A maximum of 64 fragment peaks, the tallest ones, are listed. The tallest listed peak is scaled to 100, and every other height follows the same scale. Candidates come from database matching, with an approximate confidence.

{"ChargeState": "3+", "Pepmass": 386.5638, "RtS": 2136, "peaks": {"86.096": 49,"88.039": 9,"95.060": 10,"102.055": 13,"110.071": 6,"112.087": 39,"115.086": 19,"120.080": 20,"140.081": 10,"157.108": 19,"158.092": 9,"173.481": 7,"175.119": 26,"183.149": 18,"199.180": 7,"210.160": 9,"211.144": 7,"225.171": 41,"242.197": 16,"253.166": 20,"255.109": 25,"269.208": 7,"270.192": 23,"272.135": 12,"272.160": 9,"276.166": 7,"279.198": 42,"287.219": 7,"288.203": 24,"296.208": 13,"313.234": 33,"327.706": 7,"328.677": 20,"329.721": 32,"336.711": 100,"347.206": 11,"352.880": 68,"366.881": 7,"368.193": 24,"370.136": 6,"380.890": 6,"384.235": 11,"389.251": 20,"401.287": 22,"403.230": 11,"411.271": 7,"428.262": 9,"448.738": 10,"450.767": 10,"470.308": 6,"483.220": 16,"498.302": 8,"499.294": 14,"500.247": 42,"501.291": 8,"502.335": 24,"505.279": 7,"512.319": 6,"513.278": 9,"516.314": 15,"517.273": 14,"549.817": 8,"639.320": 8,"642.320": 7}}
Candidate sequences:
1. RLDDRIIRT, confident
Theoretical neutral mass: 1156.6677 Da | Bonds covered: 6 of 8 | Protein match: Nuclear cap-binding protein subunit 2 (NCBP2, P52298) | Organism: Homo sapiens | Observed mass: 1156.670 Da
Peak labels: 276.166 y2 | 389.251 y3 | 502.335 y4 | 329.721 y5²⁺ | 501.291 y8²⁺ | 270.192 b2 | 500.247 b4 | 328.677 b5²⁺ | 102.055 y1-H2O | 253.166 b2-NH3 | 368.193 b3-NH3 | 483.220 b4-NH3 | 639.320 b5-NH3 | 242.197 a2 | 380.890 precursor-NH3³⁺ | 498.302 internal-DRII | 86.096 imm(L/I) | 88.039 imm(D) | 112.087 imm(R-NH3)

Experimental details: Source species: Homo sapiens. Sample details: run type: fraction series; strain: SK-N-MC expressing HLA-A*02:01; material: cells; health: Ewing sarcoma; treatment: interferon gamma; dose: 100 IU/mL; time: 24 h; extract: HLA class I peptides (bb7.2 immunoprecipitation); fraction: 9. Undigested sample; no protease applied. Spectra were acquired by HCD fragmentation; the instrument was Orbitrap Fusion.